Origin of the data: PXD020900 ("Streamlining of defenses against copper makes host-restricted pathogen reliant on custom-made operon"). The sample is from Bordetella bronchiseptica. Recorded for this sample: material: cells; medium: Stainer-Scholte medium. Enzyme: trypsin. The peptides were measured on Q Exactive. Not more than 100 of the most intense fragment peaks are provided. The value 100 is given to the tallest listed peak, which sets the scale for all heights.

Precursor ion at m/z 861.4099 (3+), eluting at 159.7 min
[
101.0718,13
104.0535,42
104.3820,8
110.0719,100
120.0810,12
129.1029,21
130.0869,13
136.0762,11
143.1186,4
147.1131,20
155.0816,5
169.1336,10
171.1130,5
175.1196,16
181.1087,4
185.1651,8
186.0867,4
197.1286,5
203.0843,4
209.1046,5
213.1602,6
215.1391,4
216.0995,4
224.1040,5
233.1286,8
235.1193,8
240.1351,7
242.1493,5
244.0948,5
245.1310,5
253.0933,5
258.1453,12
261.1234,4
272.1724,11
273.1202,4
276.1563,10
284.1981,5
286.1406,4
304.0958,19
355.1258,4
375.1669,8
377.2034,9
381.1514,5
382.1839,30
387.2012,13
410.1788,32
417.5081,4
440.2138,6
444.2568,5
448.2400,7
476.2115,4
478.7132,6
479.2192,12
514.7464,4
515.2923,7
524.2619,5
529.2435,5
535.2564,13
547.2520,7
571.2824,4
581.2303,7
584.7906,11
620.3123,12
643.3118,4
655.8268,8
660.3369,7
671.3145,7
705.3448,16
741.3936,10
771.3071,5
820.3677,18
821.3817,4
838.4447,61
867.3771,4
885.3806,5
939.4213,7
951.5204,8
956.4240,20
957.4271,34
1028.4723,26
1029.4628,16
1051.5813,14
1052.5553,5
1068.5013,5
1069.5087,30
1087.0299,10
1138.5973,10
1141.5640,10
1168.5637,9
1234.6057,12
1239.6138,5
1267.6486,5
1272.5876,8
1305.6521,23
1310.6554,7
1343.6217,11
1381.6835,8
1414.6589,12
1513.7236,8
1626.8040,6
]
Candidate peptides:
#1 SGQHPYNTALVAAMIAHDGAEATEK (0.90)
Monoisotopic mass: 2581.2231 Da; Intensity explained: 68%; From protein: ABC transporter, solute-binding protein (L490_2762, A0ABR4RJH4); Location: 164-188; Observed mass: 2581.208 Da
Assignments:
imm H 110.0719
imm M 104.0535
y9 957.4271
b4 410.1788
b10 1069.5087
a4 382.1839
y10 1028.4723
y1-18 129.1029
y1 147.1131
b9 956.4240
y8 820.3677
y7 705.3448
y1-17 130.0869
b10^2 535.2564
imm Q 101.0718
b12^2 620.3123
y14 1414.6589
y2-18 258.1453
y9^2 479.2192
y13 1343.6217
b11^2 584.7906
imm Y 136.0762
y11 1141.5640
y2 276.1563
y21^2 1087.0299
y3 377.2034
b11 1168.5637
y15 1513.7236
y12 1272.5876
int. LV-28 185.1651
b13^2 655.8268
int. PY-28 233.1286
int. HP 235.1193
int. PYN 375.1669
y4 448.2400
int. PYNTA 547.2520
int. PYNTAL 660.3369
b13 1310.6554
y9-18 939.4213
b9^2 478.7132
int. LV 213.1602
y16 1626.8040
int. HD 253.0933
int. AHDG 381.1514
b12 1239.6138
int. VAA 242.1493
int. ALV 284.1981
int. VA 171.1130
int. MI 245.1310
int. AH 209.1046
int. DGA 244.0948
b8 885.3806
int. AM 203.0843
b3 273.1202
int. PY 261.1234
int. VA-28 143.1186
int. PYNT 476.2115
int. NT 216.0995
y11^2 571.2824
b8-18 867.3771
int. AH-28 181.1087
int. GQ 186.0867